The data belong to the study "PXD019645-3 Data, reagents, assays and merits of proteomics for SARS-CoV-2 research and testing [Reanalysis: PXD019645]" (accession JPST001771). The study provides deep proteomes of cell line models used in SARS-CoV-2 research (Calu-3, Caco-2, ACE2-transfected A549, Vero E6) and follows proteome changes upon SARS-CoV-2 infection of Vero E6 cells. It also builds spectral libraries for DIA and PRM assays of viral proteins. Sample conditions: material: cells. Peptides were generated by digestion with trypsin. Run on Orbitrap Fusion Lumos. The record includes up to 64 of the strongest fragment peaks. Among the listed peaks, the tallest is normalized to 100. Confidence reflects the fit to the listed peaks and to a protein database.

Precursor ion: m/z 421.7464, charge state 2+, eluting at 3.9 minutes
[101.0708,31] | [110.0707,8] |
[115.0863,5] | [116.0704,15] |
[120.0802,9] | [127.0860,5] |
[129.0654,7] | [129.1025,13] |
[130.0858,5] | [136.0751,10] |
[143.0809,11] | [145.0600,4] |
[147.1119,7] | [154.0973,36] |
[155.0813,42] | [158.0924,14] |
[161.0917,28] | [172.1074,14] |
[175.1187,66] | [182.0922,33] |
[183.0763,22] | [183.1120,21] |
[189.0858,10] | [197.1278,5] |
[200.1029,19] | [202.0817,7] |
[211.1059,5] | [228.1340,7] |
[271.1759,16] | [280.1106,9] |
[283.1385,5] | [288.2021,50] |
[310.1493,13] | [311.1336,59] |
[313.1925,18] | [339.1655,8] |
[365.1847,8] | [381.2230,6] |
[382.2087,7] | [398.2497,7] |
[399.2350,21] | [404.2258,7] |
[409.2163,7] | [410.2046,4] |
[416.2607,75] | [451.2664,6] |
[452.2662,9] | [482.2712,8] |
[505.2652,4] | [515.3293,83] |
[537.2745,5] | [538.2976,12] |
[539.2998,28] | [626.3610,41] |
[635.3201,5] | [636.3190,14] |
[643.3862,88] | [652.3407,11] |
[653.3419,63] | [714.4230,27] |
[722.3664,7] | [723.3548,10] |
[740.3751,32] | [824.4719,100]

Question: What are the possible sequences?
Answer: QAQVQIR
Confidence: very strong

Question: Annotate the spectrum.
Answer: 101.07 -> a1+; 158.09 -> y1-NH3+; 172.11 -> a2+; 175.12 -> y1+; 182.09 -> b2-H2O+; 183.08 -> b2-NH3+; 200.10 -> b2+; 228.13 -> int QV; 271.18 -> y2-NH3+; 288.20 -> y2+; 310.15 -> b3-H2O+; 311.13 -> b3-NH3+; 398.25 -> y3-H2O+; 399.24 -> y3-NH3+; 409.22 -> b4-H2O+; 410.20 -> b4-NH3+; 416.26 -> y3+; 515.33 -> y4+; 537.27 -> b5-H2O+; 626.36 -> y5-NH3+; 643.39 -> y5+; 714.42 -> y6+

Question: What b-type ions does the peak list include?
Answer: b2.

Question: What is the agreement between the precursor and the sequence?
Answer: +1.5 ppm, based on a calculated m/z of 421.7458.

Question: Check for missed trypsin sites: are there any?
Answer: Zero missed sites.

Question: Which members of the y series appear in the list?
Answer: y1, y2, y3, y4, y5 and y6.